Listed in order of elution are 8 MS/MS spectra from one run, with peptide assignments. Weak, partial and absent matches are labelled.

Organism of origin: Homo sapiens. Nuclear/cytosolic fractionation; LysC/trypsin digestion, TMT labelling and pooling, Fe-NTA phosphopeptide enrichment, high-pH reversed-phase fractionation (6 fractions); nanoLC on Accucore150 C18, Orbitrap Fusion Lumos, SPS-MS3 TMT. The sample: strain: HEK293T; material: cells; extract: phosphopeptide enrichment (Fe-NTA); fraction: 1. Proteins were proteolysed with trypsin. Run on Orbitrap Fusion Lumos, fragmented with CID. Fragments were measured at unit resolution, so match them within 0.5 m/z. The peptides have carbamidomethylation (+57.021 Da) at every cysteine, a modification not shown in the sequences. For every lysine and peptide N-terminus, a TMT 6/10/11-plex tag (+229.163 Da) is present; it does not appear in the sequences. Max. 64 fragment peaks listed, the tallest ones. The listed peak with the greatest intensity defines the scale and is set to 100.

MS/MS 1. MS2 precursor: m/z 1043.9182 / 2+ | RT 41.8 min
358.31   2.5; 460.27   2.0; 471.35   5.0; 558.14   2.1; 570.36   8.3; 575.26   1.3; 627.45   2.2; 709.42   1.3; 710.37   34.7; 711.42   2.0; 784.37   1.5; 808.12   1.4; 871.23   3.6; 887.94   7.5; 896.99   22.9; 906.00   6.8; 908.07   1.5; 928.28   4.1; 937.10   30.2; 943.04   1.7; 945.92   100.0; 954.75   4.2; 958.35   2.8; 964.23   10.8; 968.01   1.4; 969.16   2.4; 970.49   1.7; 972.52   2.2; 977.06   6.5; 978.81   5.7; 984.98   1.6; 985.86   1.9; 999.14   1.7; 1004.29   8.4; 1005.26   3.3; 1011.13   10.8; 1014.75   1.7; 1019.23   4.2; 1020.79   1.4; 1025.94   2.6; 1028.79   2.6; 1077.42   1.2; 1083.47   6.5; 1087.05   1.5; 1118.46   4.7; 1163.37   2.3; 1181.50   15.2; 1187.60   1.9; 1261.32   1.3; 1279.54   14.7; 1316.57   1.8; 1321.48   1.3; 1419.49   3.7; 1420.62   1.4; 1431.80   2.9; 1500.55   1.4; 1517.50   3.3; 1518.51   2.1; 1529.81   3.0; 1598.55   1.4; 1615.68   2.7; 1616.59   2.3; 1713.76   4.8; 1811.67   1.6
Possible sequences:
1) QIVGT[Phospho]PVNS[Phospho]EDS[Phospho]DTR [0.99]
Chemical formula: C73[13C]4H131N21[15N]O39P3
From protein: Deoxynucleotidyltransferase terminal-interacting protein 2 (DNTTIP2, Q5QJE6)
Residues the ladder does not order: P6-V7, S9-D11, S12-D13, T14-R15
Annotated peaks:
| m/z | ion |
|---|---|
| 558.14 | y4 |
| 969.16 | y7 |
| 1083.47 | y8 |
| 1279.54 | y10 |
| 1517.50 | y12 |
| 358.31 | b1 |
| 471.35 | b2 |
| 570.36 | b3 |
| 627.45 | b4 |
| 1004.29 | b7 |
| 1118.46 | b8 |
| 1529.81 | b11 |
| 1811.67 | b13 |
| 460.27 | y4-H3PO4 |
| 575.26 | y5-H3PO4 |
| 871.23 | y7-H3PO4 |
| 1181.50 | y10-H3PO4 |
| 1419.49 | y12-H3PO4 |
| 1187.60 | b9-H3PO4 |
| 1316.57 | b10-H3PO4 |
| 1431.80 | b11-H3PO4 |
| 1713.76 | b13-H3PO4 |
| 710.37 | b5-H3PO4 or y12-H3PO4²⁺ |
| 1005.26 | b7 13C |
| 1420.62 | y12-H3PO4 13C |

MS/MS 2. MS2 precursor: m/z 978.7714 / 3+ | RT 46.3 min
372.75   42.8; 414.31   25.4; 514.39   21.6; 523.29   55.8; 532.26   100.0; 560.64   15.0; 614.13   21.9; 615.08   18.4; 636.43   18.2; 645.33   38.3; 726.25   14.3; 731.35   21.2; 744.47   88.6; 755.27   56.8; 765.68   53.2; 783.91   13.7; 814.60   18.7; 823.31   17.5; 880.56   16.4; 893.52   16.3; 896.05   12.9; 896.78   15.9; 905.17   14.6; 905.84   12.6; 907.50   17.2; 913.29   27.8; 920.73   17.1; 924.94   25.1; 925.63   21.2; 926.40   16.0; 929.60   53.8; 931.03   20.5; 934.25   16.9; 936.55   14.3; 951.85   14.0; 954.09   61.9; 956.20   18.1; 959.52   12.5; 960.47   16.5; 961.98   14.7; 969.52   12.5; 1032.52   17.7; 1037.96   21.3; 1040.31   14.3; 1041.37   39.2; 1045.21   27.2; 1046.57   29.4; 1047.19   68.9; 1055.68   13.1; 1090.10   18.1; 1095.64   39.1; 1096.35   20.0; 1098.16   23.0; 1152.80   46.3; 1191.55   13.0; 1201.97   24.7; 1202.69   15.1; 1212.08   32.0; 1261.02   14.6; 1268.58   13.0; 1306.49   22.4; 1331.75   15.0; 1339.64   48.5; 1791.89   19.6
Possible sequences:
1) AIPEDAVHEDS[Phospho]GDEDGEDPDKR [0.99]
Chemical formula: C112[13C]8H187N30[15N]2O51P
From protein: Histone deacetylase 2 (HDAC2, Q92769)
Residues the ladder does not order: A1-I2, P3-D5, A6-E9, G12-D13, E14-D15, G16-D18, P19-D20
Annotated peaks:
| m/z | ion |
|---|---|
| 532.26 | y2 |
| 744.47 | y4 |
| 372.75 | y4²⁺ |
| 1045.21 | y7 |
| 523.29 | y7²⁺ |
| 645.33 | y9²⁺ |
| 731.35 | y11²⁺ |
| 1261.02 | y20²⁺ |
| 414.31 | b2 |
| 755.27 | b5 |
| 1191.55 | b9 |
| 1306.49 | b10 |
| 1096.35 | b18²⁺ |
| 1201.97 | b20²⁺ |
| 920.73 | b21³⁺ |
| 726.25 | y4-H2O |
| 956.20 | y15-H3PO4²⁺ |
| 1041.37 | y17-H3PO4²⁺ |
| 1268.58 | y21-H3PO4²⁺ |
| 907.50 | b7-H2O |
| 896.78 | b15-H3PO4²⁺ |
| 924.94 | b16-H3PO4²⁺ |
| 1047.19 | b18-H3PO4²⁺ |
| 1152.80 | b20-H3PO4²⁺ |
| 1331.75 | b21-H3PO4²⁺ |
| 765.68 | b12²⁺ or y18³⁺ |
| 814.60 | y12²⁺ or b13-H2O²⁺ |
| 823.31 | b13²⁺ or y13-H3PO4²⁺ |
| 936.55 | b15-H2O²⁺ or y14²⁺ |
| 1212.08 | y20-H3PO4²⁺ or y19²⁺ |

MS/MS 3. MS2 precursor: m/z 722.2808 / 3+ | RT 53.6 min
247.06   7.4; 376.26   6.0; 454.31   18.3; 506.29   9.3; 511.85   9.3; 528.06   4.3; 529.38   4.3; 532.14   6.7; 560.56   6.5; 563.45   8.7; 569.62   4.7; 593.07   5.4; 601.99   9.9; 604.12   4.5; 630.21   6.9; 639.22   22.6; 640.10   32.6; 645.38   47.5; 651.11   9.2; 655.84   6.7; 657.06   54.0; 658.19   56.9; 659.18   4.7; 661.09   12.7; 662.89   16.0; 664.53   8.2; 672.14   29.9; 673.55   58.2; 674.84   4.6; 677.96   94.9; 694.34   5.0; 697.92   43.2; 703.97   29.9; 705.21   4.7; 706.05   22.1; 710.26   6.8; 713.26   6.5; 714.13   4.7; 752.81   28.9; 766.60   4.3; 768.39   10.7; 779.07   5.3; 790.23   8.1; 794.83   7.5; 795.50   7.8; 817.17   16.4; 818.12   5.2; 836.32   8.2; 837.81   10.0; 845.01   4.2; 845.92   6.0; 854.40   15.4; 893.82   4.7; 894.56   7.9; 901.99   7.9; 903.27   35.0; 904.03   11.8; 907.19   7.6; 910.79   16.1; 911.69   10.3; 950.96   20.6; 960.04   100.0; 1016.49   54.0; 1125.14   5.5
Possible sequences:
1) M[Oxidation]ESEGGADDS[Phospho]AEEGDLLD [0.90]
Chemical formula: C79[13C]4H131N19[15N]O43PS
From protein: Heterogeneous nuclear ribonucleoproteins C1/C2 (HNRNPC, P07910)
Residues the ladder does not order: M1-E2, S3-G6, D9-A11, G14-D15
Annotated peaks:
| m/z | ion |
|---|---|
| 247.06 | y2 |
| 532.14 | y5 |
| 661.09 | y6 |
| 790.23 | y7 |
| 506.29 | b2 |
| 836.32 | b6 |
| 454.31 | b7²⁺ |
| 511.85 | b8²⁺ |
| 752.81 | b12²⁺ |
| 817.17 | b13²⁺ |
| 903.27 | b15²⁺ |
| 960.04 | b16²⁺ |
| 1016.49 | b17²⁺ |
| 639.22 | b11-H3PO4²⁺ |
| 703.97 | b12-H3PO4²⁺ |
| 768.39 | b13-H3PO4²⁺ |
| 854.40 | b15-H3PO4²⁺ |
| 910.79 | b16-H3PO4²⁺ |
| 950.96 | b16-H2O²⁺ |

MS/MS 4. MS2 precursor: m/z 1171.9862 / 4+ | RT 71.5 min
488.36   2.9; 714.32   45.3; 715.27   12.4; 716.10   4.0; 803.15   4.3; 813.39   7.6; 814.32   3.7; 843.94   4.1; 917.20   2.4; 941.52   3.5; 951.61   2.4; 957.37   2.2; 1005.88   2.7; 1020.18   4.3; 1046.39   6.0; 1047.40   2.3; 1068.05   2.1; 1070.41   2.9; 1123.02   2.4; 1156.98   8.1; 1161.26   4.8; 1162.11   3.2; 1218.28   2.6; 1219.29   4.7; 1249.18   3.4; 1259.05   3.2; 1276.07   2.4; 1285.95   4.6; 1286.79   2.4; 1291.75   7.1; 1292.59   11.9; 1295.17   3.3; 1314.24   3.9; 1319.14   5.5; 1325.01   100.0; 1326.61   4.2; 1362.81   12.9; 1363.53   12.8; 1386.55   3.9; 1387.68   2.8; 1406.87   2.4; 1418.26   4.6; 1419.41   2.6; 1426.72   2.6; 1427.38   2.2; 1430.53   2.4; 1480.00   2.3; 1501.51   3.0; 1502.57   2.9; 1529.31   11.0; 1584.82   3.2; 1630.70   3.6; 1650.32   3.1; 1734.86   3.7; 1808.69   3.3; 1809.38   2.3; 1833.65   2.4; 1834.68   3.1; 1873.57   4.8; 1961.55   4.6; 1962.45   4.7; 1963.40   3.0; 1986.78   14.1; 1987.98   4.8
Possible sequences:
1) EADEEGGEN[Deamidated]GPADQGFQPQEEEEREDSDT[Phospho]EEQVPEALER [0.90]
Chemical formula: C184[13C]4H284N50[15N]O87P
From protein: Midasin (MDN1, Q9NU22)
Residues the ladder does not order: E1-E5, P11-A12, Q14-F16, P18-E30, P34-E35, A36-R39
Annotated peaks:
| m/z | ion |
|---|---|
| 488.36 | y4 |
| 714.32 | y6 |
| 813.39 | y7 |
| 941.52 | y8 |
| 1070.41 | y9 |
| 1362.81 | y22²⁺ |
| 1426.72 | y23²⁺ |
| 1650.32 | y27²⁺ |
| 803.15 | b5 |
| 917.20 | b7 |
| 1046.39 | b8 |
| 1161.26 | b9 |
| 1218.28 | b10 |
| 1386.55 | b12 |
| 1501.51 | b13 |
| 1833.65 | b16 |
| 1961.55 | b17 |
| 1986.78 | b33²⁺ |
| 1363.53 | y11-NH3 |
| 715.27 | y6 13C |
| 814.32 | y7 13C |
| 1047.40 | b8 13C |
| 1162.11 | b9 13C |
| 1387.68 | b12 13C |
| 1502.57 | b13 13C |
| 1834.68 | b16 13C |
| 1962.45 | b17 13C |

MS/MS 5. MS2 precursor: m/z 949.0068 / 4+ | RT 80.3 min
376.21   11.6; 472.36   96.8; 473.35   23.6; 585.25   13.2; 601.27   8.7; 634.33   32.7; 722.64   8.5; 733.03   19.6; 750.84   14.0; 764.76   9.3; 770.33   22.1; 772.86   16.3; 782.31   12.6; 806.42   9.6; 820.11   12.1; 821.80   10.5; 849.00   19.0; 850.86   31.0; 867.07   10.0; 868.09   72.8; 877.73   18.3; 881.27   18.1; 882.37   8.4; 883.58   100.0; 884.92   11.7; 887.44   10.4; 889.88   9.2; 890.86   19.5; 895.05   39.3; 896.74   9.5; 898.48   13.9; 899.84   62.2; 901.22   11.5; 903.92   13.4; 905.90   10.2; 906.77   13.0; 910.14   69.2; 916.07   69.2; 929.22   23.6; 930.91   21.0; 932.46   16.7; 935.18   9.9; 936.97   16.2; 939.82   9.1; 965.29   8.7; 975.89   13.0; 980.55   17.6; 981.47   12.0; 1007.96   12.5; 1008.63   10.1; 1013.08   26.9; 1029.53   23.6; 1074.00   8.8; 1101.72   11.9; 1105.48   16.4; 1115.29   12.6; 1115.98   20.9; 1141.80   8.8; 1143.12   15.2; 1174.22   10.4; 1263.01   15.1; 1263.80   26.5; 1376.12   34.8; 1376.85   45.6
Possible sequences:
1) SSVKT[Phospho]PEPVVPTAPEPHPTTSTDQPVTPK at M+1 [0.65]
2) SS[Phospho]VKTPEPVVPTAPEPHPTTSTDQPVTPK at M+1 [0.20]
3) S[Phospho]SVKTPEPVVPTAPEPHPTTSTDQPVTPK at M+1 [0.15]
The fragments leave the site open.
From protein: Mediator of DNA damage checkpoint protein 1 (MDC1, Q14676)
Annotated peaks (first sequence):
| m/z | ion |
|---|---|
| 770.33 | y5 |
| 898.48 | y6 |
| 868.09 | y14²⁺ |
| 932.46 | y15²⁺ |
| 1115.98 | y19²⁺ |
| 1376.12 | y24²⁺ |
| 881.27 | b12²⁺ |
| 965.29 | b14²⁺ |
| 472.36 | b5-H3PO4²⁺ |
| 916.07 | b14-H3PO4²⁺ |
| 980.55 | b15-H3PO4²⁺ |
| 376.21 | y1 or a2 |
| 634.33 | b7²⁺ or b8-H3PO4²⁺ |
| 1029.53 | b15²⁺ or b16-H3PO4²⁺ |

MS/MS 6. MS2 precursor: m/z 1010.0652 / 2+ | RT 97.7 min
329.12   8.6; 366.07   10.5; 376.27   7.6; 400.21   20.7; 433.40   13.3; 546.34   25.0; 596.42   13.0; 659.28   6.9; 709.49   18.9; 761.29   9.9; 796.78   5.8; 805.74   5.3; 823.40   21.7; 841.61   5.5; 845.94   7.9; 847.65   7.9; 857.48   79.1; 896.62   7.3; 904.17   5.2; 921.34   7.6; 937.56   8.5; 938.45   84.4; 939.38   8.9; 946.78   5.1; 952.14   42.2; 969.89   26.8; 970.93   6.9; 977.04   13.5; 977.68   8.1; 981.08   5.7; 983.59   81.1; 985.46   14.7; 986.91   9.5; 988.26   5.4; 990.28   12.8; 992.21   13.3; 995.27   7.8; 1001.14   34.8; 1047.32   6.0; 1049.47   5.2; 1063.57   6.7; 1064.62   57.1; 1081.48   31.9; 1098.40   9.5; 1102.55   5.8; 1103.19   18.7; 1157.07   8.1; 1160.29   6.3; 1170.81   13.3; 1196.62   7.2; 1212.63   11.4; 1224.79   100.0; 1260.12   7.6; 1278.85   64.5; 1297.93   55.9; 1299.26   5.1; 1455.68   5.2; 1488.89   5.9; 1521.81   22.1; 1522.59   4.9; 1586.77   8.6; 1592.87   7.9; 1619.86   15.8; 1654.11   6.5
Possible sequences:
1) VAPVINN[Deamidated]GSPT[Phospho]ILGK [0.90]
Chemical formula: C82[13C]8H154N19[15N]2O28P
From protein: Metastasis-associated protein MTA1 (MTA1, Q13330)
Residues the ladder does not order: P3-V4, G8-S9, P10-T11
Annotated peaks:
| m/z | ion |
|---|---|
| 376.27 | y1 |
| 433.40 | y2 |
| 546.34 | y3 |
| 659.28 | y4 |
| 937.56 | y6 |
| 1081.48 | y8 |
| 1196.62 | y9 |
| 1619.86 | y13 |
| 845.94 | y14²⁺ |
| 329.12 | b1 |
| 400.21 | b2 |
| 596.42 | b4 |
| 709.49 | b5 |
| 823.40 | b6 |
| 938.45 | b7 |
| 1586.77 | b13 |
| 983.59 | y8-H3PO4 |
| 1063.57 | y8-H2O |
| 1098.40 | y9-H3PO4 |
| 1212.63 | y10-H3PO4 |
| 1521.81 | y13-H3PO4 |
| 1592.87 | y14-H3PO4 |
| 921.34 | b7-NH3 |
| 977.68 | b8-H2O |
| 1455.68 | b12-H2O |
| 1488.89 | b13-H3PO4 |
| 1064.62 | b9-H2O or y8-NH3 |
| 1001.14 | p-H2O²⁺ |
| 939.38 | b7 13C |

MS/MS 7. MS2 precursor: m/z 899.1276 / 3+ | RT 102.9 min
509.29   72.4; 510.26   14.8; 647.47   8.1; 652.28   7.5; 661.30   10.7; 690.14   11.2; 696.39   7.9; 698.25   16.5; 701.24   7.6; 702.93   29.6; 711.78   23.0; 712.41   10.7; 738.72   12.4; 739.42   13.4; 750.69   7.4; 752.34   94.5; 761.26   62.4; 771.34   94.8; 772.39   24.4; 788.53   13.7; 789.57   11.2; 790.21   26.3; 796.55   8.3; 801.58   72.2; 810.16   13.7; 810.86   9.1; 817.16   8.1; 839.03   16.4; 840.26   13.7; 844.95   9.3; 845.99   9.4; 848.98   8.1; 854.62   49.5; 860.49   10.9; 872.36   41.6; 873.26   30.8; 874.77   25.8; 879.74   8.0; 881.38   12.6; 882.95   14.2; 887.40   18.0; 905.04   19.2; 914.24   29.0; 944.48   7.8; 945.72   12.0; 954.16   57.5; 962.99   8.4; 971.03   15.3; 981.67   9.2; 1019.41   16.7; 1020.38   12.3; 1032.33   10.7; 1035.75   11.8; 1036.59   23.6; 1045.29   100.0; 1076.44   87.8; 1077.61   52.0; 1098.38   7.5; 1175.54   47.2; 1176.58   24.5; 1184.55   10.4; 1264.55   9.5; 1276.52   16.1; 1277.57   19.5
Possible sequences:
1) PIS[Phospho]PGLSYASHTVGFTPPTSLTR [0.95]
Chemical formula: C116[13C]4H189N29[15N]O38P
From protein: Coiled-coil domain-containing protein 6 (CCDC6, Q16204)
Residues the ladder does not order: P1-S3, P4-A9, S10-H11, P17-R23
Annotated peaks:
| m/z | ion |
|---|---|
| 771.34 | y7 |
| 872.36 | y8 |
| 1019.41 | y9 |
| 1076.44 | y10 |
| 1175.54 | y11 |
| 1276.52 | y12 |
| 750.69 | y14²⁺ |
| 1045.29 | y20²⁺ |
| 839.03 | b14²⁺ |
| 962.99 | b16²⁺ |
| 509.29 | b3-H3PO4 |
| 1184.55 | b10-H3PO4 |
| 1264.55 | b10-H2O |
| 661.30 | b11-H3PO4²⁺ |
| 701.24 | b11-H2O²⁺ |
| 711.78 | b12-H3PO4²⁺ |
| 510.26 | b3-H3PO4 13C |
| 772.39 | y7 13C |
| 1020.38 | y9 13C |
| 1077.61 | y10 13C |
| 1176.58 | y11 13C |

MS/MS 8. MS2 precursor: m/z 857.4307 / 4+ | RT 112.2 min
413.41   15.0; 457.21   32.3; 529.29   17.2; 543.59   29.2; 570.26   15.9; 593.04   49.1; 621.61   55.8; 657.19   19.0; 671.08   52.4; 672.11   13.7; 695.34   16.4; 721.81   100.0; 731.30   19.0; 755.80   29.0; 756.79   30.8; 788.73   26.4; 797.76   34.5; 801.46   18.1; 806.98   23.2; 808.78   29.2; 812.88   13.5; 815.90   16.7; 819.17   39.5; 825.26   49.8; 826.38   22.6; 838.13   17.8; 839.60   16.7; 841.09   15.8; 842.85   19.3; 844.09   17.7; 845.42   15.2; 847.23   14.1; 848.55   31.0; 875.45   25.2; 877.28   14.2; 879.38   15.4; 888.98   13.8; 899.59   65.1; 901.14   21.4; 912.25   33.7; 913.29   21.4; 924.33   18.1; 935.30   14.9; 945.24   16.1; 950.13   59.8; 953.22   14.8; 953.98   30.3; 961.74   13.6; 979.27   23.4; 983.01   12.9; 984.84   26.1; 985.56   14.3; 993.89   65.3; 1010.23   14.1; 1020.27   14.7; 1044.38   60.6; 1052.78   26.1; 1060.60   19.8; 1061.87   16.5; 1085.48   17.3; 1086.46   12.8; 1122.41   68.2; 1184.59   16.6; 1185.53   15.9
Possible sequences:
1) ISVMQSPLVGVTSTPGTGQSMFS[Phospho]PASIGQPR [0.30]
2) ISVMQSPLVGVTSTPGTGQS[Phospho]MFSPASIGQPR [0.20]
3) ISVMQSPLVGVTST[Phospho]PGTGQSMFSPASIGQPR [0.15]
4) ISVMQSPLVGVTSTPGT[Phospho]GQSMFSPASIGQPR [0.10]
5) other [0.25]
The fragments leave the site open.
Annotated peaks (first sequence):
| m/z | ion |
|---|---|
| 457.21 | y4 |
| 570.26 | y5 |
| 657.19 | y6 |
| 825.26 | y8 |
| 413.41 | y8²⁺ |
| 899.59 | y17²⁺ |
| 950.13 | y18²⁺ |
| 993.89 | y19²⁺ |
| 1044.38 | y20²⁺ |
| 529.29 | b3 |
| 875.45 | b6 |
| 1085.48 | b8 |
| 1184.59 | b9 |
| 901.14 | y18-H3PO4²⁺ |
| 826.38 | y8 13C |
| 1086.46 | b8 13C |